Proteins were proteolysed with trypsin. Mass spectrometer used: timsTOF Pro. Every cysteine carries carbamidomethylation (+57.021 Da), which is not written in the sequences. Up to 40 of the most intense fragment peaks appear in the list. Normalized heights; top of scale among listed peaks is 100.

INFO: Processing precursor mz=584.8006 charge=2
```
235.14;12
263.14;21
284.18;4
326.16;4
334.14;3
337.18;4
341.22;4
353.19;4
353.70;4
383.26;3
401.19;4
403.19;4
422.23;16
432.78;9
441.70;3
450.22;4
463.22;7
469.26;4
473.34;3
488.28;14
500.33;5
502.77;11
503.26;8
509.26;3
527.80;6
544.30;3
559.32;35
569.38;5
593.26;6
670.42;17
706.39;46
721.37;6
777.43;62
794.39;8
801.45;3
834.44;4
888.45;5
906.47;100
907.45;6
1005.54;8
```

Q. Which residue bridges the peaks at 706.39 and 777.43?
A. The match is alanine (A): gap 71.04, residue mass 71.04.

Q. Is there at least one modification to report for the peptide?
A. No, none.

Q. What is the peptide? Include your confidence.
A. YVEAFAELAR, secure

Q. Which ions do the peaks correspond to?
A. 235.14 a2, 263.14 b2, 353.70 y6²⁺, 463.22 b4, 488.28 y4, 503.26 y9²⁺, 559.32 y5, 706.39 y6, 777.43 y7, 888.45 y8-H2O, 906.47 y8, 1005.54 y9

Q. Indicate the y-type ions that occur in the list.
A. y4, y5, y6, y7, y8 and y9.

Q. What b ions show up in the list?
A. b2 and b4.

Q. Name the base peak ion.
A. That peak, m/z 906.47, is y8: the last 8 residues (EAFAELAR), charge 1+.

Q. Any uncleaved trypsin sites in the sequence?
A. No, none.